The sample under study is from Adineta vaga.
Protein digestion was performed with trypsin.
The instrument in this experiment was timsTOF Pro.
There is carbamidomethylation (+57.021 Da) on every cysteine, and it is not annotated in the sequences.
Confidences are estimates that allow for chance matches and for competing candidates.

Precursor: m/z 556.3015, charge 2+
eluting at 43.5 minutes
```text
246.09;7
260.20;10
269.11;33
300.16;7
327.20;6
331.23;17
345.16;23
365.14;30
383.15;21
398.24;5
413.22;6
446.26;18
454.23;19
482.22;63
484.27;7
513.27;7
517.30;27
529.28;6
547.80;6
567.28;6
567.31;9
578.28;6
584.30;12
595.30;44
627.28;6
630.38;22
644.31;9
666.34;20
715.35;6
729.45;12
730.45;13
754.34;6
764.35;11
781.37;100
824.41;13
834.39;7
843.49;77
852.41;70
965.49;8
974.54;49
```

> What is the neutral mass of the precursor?
Result 1110.588 Da; calc: (m/z − 1.00728) × 2.

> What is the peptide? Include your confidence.
HMNVLADALK, 99%

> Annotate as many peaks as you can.
260.20 [y2], 331.23 [y3], 446.26 [y4], 517.30 [y5], 630.38 [y6], 729.45 [y7], 843.49 [y8], 974.54 [y9], 269.11 [b2], 383.15 [b3], 482.22 [b4], 595.30 [b5], 666.34 [b6], 781.37 [b7], 852.41 [b8], 965.49 [b9], 365.14 [b3-18], 578.28 [b5-17], 764.35 [b7-17], 834.39 [b8-18], 454.23 [a4], 567.31 [a5], 824.41 [a8], 547.80 [precursor-17^2], 246.09 [MN internal], 300.16 [LAD internal], 327.20 [NVL internal], 345.16 [MNV internal], 398.24 [NVLA internal]

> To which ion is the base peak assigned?
The ion b7 gives the peak at m/z 781.37; it corresponds to the first 7 residues (HMNVLAD), charge 1+.

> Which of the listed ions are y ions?
y2, y3, y4, y5, y6, y7, y8 and y9.